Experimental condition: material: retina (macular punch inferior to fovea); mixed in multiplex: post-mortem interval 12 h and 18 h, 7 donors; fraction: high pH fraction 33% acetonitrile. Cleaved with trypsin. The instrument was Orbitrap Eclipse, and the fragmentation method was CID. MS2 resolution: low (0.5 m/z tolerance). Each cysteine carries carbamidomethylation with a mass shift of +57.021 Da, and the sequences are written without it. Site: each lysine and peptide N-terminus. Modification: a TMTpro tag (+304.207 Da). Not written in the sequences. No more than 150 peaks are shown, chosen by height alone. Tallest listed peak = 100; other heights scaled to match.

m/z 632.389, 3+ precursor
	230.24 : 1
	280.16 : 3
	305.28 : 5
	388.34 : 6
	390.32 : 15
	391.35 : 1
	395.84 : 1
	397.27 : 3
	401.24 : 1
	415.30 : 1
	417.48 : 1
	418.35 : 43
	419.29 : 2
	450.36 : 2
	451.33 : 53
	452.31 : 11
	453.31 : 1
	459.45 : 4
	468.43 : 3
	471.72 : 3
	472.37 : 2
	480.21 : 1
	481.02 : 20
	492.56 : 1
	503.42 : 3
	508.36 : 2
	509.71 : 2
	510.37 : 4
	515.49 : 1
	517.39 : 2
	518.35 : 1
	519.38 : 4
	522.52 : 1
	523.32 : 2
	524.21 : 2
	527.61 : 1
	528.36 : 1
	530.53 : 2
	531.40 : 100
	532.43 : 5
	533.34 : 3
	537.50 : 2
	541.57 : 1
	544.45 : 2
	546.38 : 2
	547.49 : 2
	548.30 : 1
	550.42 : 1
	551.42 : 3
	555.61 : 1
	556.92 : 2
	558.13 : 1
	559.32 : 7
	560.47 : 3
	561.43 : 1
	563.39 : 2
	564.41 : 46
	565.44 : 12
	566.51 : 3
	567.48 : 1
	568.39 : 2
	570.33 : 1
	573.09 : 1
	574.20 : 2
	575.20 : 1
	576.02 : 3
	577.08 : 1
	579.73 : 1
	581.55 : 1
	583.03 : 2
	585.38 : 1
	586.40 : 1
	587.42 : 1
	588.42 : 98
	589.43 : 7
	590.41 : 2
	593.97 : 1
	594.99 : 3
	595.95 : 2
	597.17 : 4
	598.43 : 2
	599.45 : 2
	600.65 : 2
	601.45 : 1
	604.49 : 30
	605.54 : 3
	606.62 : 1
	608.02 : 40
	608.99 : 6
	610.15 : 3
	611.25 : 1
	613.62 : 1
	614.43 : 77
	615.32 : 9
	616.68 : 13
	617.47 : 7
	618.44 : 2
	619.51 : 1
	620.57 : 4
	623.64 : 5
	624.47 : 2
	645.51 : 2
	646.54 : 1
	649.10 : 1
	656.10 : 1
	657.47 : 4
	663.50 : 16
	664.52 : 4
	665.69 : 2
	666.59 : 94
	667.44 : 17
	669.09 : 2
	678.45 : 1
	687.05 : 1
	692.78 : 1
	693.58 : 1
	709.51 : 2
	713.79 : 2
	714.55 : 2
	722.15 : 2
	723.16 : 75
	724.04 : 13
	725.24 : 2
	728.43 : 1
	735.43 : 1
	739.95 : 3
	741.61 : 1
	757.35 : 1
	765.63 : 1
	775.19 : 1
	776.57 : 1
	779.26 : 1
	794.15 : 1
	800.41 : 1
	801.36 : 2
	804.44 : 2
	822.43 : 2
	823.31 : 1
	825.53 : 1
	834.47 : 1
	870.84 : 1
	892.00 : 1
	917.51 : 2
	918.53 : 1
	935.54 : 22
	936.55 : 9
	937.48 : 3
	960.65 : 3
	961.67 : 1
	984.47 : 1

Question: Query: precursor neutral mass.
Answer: M = (m/z − 1.00728) × 3 = 1894.145 Da.

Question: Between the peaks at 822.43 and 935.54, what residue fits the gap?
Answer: The peaks are 113.11 apart, matching leucine or isoleucine (L/I) with residue mass 113.08.

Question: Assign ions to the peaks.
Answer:
451.33,y1 +K
564.41,y2 +L
663.50,y3 +V
960.65,y6 +PSL
481.02,y6²⁺
604.49,b3 +ALD
822.43,b5 +MS
935.54,b6 +L
468.43,b6²⁺
616.68,b9²⁺ +PSL
666.59,b10²⁺ +V
723.16,b11²⁺ +L
546.38,y2-H2O
645.51,y3-H2O
608.02,b9-H2O²⁺
452.31,y1 isotope
565.44,y2 isotope
605.54,b3 isotope
664.52,y3 isotope
823.31,b5 isotope
936.55,b6 isotope
961.67,y6 isotope

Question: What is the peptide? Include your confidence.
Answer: ALDMSLPSLVLK (confidence 0.99)